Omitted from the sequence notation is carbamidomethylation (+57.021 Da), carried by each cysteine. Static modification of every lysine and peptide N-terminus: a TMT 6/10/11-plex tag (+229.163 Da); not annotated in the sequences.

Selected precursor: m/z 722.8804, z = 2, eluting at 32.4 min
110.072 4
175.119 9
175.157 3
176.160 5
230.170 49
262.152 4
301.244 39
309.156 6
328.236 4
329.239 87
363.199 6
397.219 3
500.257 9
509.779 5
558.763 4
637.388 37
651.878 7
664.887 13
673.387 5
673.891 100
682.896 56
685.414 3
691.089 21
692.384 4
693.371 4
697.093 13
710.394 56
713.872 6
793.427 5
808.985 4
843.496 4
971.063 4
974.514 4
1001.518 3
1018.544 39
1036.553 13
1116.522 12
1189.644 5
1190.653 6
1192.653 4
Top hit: VPQT[+79.9663]PLHTSR
Certainty: 0.99
Modified residues: phosphorylation on T4
Calculated monoisotopic mass: 1443.7438 Da
Precursor mass error: +1.7 ppm
Explained intensity: 72%
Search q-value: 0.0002
From protein: MAP kinase-activated protein kinase 2 (Mapkapk2, P49138)
Location: 317-326
Assigned peaks:
110.072  H immonium
175.119  y1
230.170  cleaved tag
262.152  y2
301.244  a1
329.239  b1
363.199  y3
397.219  y7-H3PO4 2+
500.257  y4
509.779  y9-H3PO4 2+
558.763  y9 2+
637.388  b4-H3PO4
673.891  precursor-H3PO4 2+
692.384  y6-H2O
693.371  y6-NH3
710.394  y6
713.872  precursor-H2O 2+
793.427  y7-H3PO4
1018.544  y9-H3PO4
1116.522  y9

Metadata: The material is from Mus musculus. Sample conditions: material: liver; extract: phosphopeptides (IMAC enrichment). Proteins were cut into peptides with trypsin. The instrument in this experiment was Q Exactive Plus; ions were fragmented by HCD.